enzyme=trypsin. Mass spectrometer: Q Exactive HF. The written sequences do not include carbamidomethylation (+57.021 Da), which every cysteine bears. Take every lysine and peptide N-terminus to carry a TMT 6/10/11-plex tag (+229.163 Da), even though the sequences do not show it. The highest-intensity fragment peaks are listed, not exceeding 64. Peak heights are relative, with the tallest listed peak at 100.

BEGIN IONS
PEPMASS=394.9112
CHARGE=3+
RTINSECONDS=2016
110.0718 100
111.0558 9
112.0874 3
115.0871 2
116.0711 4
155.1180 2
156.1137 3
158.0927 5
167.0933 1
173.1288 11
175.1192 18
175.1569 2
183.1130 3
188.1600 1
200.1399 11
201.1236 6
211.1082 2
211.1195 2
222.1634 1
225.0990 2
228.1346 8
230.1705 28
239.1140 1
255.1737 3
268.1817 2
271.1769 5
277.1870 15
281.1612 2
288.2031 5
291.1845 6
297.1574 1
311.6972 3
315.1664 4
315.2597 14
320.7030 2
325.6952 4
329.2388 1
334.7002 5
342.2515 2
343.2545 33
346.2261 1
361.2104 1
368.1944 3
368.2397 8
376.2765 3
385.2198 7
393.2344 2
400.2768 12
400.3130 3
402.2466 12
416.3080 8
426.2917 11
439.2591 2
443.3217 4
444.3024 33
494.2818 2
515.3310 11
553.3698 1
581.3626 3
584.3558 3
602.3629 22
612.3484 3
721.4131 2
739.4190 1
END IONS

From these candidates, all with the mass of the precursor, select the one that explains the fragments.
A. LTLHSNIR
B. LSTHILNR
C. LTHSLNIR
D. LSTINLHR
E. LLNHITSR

Result: C, LTHSLNIR.

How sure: 99%
Fragment annotation:
y1	175.1192
y2	288.2031
y3	402.2466
y4	515.3310
y5	602.3629
y6	739.4190
b1	343.2545
b2	444.3024
b3	581.3626
b3++	291.1845
b4++	334.7002
y1-NH3	158.0927
y2-NH3	271.1769
y3-NH3	385.2198
y5-H2O	584.3558
y6-H2O	721.4131
y6-H2O++	361.2104
b2-H2O	426.2917
b4-H2O++	325.6952
b6-H2O++	439.2591
a1	315.2597
a2	416.3080
a3	553.3698
int SL-CO	173.1288
int SL-H2O	183.1130
int LN-CO	200.1399
int SL	201.1236
int TH-CO	211.1195
int HS	225.0990
int LN	228.1346
int TH	239.1140
int SLN-H2O	297.1574
int SLN	315.1664
imm. H	110.0718
imm. R-NH3	112.0874
intact tag	230.1705